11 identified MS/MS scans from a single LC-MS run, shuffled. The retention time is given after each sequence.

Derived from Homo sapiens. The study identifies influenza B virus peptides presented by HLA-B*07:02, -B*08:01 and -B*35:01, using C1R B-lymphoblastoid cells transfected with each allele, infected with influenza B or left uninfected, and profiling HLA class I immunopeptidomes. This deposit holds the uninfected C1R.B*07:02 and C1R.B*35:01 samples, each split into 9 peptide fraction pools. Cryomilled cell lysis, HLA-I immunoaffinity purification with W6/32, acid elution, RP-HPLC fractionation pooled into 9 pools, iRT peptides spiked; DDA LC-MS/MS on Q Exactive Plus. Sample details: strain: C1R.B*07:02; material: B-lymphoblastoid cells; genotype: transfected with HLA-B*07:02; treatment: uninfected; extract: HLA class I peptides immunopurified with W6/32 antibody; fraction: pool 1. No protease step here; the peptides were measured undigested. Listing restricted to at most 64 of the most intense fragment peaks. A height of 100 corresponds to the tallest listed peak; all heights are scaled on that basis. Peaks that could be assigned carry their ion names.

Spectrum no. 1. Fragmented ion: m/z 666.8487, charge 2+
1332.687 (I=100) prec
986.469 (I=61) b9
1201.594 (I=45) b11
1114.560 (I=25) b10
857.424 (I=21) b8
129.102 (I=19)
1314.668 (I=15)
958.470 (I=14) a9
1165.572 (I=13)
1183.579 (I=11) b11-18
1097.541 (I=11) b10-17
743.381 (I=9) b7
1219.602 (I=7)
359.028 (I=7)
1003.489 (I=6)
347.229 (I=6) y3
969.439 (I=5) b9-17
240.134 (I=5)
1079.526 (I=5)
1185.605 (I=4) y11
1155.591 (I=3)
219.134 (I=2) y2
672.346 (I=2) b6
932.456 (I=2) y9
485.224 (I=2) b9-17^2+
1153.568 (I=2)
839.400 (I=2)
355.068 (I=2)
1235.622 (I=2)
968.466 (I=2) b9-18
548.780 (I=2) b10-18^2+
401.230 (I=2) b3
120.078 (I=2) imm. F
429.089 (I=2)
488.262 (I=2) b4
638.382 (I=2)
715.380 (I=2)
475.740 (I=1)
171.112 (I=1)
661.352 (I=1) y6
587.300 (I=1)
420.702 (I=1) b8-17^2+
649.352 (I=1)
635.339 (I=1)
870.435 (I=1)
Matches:
1. FPRSPSANEKSL: 99%
Recorded at 27.1 min

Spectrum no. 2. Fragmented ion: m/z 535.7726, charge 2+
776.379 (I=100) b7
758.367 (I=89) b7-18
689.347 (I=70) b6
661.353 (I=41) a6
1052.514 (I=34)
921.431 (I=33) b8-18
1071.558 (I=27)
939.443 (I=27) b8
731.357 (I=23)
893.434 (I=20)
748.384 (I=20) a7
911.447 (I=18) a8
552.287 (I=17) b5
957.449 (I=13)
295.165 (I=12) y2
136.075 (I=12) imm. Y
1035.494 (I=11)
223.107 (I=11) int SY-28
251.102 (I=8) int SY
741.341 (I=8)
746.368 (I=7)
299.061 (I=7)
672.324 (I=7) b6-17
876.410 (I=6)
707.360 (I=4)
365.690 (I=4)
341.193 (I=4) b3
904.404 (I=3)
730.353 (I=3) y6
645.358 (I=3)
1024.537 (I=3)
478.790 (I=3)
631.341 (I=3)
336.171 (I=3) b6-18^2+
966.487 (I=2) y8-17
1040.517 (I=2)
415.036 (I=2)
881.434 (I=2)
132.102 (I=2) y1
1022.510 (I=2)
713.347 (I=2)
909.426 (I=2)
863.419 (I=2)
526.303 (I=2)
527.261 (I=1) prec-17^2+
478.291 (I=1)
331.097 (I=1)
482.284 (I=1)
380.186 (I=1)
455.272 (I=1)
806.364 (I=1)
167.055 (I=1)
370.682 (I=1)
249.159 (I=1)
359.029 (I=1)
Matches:
1. SPRPNHSYI: 99%
Recorded at 22.2 min

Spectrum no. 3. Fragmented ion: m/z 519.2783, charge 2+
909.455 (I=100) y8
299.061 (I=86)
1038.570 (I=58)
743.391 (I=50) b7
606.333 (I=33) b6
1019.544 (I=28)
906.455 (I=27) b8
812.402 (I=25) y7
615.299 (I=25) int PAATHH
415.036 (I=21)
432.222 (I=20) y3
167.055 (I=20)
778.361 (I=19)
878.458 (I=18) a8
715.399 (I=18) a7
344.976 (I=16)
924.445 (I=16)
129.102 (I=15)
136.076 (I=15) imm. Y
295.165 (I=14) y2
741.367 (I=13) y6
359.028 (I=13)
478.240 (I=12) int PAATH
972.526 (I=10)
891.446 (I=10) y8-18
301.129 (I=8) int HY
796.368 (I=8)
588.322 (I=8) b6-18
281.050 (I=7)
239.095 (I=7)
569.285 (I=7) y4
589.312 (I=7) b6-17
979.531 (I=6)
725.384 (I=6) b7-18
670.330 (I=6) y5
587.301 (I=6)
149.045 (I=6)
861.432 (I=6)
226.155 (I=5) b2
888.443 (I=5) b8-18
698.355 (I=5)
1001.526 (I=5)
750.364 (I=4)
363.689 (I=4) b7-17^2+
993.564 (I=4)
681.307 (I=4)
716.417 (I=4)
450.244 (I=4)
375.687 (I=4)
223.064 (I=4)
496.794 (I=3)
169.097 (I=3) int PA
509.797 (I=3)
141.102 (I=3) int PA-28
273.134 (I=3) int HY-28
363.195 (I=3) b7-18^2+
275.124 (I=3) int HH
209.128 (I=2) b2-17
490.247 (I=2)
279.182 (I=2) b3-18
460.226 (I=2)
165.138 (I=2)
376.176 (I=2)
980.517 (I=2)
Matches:
1. KPAATHHYL: 99%
Recorded at 18.9 min

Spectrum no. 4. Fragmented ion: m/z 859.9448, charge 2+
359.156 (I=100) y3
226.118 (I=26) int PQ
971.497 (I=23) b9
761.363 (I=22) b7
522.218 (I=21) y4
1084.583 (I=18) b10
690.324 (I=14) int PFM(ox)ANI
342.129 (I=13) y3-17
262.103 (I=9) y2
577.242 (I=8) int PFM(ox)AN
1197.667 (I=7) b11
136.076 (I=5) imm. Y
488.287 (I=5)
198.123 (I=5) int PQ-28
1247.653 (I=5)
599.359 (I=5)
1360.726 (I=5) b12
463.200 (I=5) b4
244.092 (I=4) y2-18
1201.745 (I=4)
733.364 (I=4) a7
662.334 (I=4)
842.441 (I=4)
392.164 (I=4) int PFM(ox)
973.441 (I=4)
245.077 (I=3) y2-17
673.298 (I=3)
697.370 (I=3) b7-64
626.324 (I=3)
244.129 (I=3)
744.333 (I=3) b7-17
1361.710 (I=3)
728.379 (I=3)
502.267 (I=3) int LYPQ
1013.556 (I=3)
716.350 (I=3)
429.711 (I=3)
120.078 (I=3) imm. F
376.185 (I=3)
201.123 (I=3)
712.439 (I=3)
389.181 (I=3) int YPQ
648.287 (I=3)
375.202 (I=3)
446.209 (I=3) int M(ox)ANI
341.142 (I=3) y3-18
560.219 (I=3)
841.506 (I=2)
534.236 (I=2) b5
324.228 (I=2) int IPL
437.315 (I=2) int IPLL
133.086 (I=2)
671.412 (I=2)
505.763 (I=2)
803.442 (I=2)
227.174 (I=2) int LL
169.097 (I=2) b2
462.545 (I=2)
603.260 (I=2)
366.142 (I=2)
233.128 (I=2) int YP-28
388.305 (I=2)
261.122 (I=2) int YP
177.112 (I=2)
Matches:
1. APFM(ox)ANIPLLLYPQD: 99%
Recorded at 76.9 min

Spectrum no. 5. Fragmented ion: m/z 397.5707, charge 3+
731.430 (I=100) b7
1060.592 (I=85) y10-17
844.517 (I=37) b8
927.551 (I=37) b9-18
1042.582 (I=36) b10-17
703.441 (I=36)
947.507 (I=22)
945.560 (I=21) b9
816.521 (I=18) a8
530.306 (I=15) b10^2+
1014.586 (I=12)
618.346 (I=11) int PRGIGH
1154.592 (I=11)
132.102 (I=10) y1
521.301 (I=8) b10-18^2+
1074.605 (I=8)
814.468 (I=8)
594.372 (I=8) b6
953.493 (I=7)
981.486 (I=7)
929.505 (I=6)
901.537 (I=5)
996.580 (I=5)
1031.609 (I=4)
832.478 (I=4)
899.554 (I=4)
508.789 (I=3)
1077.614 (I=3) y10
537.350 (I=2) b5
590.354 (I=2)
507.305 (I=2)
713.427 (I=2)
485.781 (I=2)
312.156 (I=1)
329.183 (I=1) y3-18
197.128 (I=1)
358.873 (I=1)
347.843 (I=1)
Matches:
1. LPRGIGHLTNL: 99%
Recorded at 37.9 min

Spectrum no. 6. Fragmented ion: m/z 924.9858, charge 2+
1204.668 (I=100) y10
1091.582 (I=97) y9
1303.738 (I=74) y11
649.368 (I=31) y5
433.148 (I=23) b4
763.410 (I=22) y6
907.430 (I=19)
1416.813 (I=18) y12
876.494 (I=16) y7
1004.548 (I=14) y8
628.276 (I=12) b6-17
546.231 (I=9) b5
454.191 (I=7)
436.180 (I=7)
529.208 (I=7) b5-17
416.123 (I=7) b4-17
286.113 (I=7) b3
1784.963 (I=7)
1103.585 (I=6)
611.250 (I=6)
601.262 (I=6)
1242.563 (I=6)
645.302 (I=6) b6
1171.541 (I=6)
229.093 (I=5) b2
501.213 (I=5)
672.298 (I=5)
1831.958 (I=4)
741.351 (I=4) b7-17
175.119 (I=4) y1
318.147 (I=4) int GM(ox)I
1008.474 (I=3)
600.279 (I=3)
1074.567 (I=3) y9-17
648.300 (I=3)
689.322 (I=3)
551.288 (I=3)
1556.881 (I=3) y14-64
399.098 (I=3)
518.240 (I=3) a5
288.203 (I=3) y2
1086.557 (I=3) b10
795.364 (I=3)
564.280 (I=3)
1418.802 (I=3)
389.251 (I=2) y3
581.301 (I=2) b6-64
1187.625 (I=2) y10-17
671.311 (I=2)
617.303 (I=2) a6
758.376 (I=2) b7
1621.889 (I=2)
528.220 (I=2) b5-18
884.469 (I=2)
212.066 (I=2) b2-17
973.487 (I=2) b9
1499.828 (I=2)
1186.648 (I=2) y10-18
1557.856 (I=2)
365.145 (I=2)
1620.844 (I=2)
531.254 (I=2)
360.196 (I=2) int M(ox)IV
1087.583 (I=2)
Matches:
1. NNGM(ox)IVISQLNPYTLR: 99%
Recorded at 57.5 min

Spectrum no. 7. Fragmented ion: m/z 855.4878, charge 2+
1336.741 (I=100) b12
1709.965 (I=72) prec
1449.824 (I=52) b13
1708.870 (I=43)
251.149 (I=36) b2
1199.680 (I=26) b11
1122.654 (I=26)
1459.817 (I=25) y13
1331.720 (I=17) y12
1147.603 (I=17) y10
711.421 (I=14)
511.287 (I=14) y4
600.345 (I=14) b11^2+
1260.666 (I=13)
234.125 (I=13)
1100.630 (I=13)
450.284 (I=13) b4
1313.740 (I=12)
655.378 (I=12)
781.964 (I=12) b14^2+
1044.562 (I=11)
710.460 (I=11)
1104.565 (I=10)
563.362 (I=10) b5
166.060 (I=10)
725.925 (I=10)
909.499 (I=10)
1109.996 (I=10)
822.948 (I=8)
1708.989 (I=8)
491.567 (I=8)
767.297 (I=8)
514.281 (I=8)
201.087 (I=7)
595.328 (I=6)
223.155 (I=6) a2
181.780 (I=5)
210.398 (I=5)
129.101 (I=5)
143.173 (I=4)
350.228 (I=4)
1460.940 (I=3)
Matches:
1. LHKAISLEHAVHIIE: 99%
Recorded at 35.4 min

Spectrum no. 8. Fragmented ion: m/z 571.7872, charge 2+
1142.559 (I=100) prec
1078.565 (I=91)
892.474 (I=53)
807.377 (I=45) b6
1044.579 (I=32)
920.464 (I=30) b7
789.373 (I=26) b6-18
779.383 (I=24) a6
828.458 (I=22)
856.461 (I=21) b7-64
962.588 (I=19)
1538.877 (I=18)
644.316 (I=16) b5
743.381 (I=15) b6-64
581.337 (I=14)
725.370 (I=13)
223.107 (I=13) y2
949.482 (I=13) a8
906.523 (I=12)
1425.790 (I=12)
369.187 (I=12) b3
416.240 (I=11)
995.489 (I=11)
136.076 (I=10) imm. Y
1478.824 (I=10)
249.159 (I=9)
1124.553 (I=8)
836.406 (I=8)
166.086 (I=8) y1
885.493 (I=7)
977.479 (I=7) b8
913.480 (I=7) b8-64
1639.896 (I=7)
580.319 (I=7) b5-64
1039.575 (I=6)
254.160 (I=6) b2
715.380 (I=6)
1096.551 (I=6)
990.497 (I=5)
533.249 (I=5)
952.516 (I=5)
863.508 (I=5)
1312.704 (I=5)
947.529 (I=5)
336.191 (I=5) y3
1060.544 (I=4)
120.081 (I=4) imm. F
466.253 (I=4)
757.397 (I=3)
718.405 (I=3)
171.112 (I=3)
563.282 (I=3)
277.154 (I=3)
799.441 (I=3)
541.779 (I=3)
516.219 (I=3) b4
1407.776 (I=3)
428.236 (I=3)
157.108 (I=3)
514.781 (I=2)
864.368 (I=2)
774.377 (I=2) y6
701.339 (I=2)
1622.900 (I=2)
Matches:
1. RPDM(ox)KYIGF: 99%
Recorded at 33.7 min

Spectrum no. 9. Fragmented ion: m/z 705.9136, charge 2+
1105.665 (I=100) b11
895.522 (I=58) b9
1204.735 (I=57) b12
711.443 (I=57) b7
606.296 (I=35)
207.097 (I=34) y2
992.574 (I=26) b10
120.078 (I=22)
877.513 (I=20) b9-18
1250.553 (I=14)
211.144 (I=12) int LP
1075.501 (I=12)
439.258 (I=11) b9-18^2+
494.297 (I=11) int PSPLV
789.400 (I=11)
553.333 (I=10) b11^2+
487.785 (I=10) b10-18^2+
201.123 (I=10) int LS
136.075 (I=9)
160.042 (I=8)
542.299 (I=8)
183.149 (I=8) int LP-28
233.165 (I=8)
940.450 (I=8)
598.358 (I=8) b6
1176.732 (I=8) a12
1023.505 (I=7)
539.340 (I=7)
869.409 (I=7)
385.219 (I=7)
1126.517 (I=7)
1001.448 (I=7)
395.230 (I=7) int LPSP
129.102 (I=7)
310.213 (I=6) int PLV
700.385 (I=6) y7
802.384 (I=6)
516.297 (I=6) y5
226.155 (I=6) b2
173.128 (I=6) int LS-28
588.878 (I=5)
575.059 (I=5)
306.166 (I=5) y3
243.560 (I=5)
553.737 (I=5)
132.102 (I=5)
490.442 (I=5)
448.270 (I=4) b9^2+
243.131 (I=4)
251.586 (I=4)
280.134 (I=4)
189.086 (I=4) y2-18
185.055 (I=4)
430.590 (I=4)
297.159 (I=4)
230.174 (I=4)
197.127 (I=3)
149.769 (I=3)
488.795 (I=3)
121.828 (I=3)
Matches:
1. KPTLSALPSPLVTS: 99%
Recorded at 52.4 min

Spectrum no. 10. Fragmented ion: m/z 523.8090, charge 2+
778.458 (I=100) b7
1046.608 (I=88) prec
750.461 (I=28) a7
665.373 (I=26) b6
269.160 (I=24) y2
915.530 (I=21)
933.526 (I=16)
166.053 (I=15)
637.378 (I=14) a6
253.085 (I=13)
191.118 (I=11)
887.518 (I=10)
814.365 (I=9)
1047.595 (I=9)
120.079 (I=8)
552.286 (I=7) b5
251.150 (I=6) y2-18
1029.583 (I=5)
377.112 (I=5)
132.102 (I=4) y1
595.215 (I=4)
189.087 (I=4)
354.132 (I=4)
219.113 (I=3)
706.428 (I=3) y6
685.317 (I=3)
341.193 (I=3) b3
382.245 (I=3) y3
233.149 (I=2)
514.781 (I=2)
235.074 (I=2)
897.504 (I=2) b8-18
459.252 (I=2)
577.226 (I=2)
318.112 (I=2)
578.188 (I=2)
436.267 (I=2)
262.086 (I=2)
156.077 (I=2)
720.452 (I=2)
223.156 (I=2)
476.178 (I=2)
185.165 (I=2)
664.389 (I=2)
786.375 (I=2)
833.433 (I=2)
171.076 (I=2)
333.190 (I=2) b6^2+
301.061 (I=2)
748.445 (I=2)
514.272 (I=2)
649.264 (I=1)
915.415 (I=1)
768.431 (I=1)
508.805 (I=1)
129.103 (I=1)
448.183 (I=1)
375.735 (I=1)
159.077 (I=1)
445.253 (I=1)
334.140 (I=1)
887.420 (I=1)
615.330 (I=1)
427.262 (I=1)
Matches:
1. SPRPNILHL: 99%
Recorded at 34.9 min

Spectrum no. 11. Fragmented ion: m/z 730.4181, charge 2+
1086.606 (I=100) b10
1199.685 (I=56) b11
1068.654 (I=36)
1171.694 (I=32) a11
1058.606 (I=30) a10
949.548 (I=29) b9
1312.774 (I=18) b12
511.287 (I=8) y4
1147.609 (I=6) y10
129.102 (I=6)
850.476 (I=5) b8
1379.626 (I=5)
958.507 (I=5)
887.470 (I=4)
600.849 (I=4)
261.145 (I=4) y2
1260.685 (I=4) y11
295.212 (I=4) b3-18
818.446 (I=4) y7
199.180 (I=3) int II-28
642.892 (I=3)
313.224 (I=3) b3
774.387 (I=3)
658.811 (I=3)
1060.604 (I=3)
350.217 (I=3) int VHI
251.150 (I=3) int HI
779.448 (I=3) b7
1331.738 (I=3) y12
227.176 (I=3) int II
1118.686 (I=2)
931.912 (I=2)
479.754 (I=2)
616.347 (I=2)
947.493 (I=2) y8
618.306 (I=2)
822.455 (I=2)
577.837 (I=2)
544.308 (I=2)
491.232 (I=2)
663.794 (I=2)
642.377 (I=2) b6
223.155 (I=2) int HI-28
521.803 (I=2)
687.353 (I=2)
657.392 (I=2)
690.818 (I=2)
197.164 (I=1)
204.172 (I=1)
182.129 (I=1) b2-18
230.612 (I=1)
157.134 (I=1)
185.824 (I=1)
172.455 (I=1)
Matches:
1. KAISLEHAVHIIE: 99%
Recorded at 37.3 min